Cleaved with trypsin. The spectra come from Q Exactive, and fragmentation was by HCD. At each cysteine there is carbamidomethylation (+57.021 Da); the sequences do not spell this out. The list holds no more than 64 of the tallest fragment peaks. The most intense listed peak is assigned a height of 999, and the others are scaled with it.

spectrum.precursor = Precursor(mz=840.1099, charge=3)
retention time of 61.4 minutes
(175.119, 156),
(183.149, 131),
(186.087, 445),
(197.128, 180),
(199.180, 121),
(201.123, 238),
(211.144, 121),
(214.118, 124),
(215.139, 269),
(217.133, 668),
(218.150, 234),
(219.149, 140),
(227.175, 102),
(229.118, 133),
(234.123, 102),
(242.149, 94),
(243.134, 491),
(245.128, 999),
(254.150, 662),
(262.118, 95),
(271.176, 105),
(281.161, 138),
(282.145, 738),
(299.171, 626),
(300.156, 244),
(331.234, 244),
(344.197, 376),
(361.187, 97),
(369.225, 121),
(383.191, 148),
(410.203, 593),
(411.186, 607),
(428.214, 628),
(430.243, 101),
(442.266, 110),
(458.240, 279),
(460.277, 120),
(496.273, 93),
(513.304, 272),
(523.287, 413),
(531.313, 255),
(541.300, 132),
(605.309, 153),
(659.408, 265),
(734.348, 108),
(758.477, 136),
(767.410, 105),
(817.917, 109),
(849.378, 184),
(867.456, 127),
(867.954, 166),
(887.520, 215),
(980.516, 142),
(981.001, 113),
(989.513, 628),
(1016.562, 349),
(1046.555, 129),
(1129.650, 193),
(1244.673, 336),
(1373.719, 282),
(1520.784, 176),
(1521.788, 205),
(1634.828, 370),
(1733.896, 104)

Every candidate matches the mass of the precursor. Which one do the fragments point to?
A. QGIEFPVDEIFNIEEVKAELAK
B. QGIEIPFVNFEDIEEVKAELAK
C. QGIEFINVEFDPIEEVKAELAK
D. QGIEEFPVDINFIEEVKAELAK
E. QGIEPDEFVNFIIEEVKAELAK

B fits best. Matched b and y fragment ions: 12 for A, 21 for B, 12 for C, 12 for D and 12 for E.

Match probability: 99%
Matched peaks: 183.149 = int. IP-CO | 186.087 = b2+ | 201.123 = y2-NH3+ | 211.144 = int. IP | 214.118 = int. VN | 215.139 = int. IE-CO | 217.133 = int. PF-CO | 218.150 = y2+ | 229.118 = int. DI | 234.123 = int. NF-CO | 243.134 = int. IE | 245.128 = int. PF | 262.118 = int. NF | 271.176 = a3+ | 281.161 = b3-H2O+ | 282.145 = b3-NH3+ | 299.171 = b3+ | 300.156 = int. GIE | 331.234 = y3+ | 344.197 = int. PFV | 361.187 = int. FVN | 410.203 = b4-H2O+ | 411.186 = b4-NH3+ | 428.214 = b4+ | 442.266 = y4-H2O+ | 458.240 = int. PFVN | 460.277 = y4+ | 513.304 = y5-H2O+ | 523.287 = b5-H2O+ | 531.313 = y5+ | 541.300 = b5+ | 605.309 = int. PFVNF | 659.408 = y6+ | 734.348 = int. PFVNFE | 758.477 = y7+ | 767.410 = b7-H2O+ | 817.917 = y14++ | 867.456 = y15++ | 867.954 = y15++ isotope | 887.520 = y8+ | 980.516 = b9-H2O+ | 981.001 = y17-NH3++ | 989.513 = y17++ | 1016.562 = y9+ | 1129.650 = y10+ | 1244.673 = y11+ | 1373.719 = y12+ | 1520.784 = y13+ | 1521.788 = y13+ isotope | 1634.828 = y14+ | 1733.896 = y15+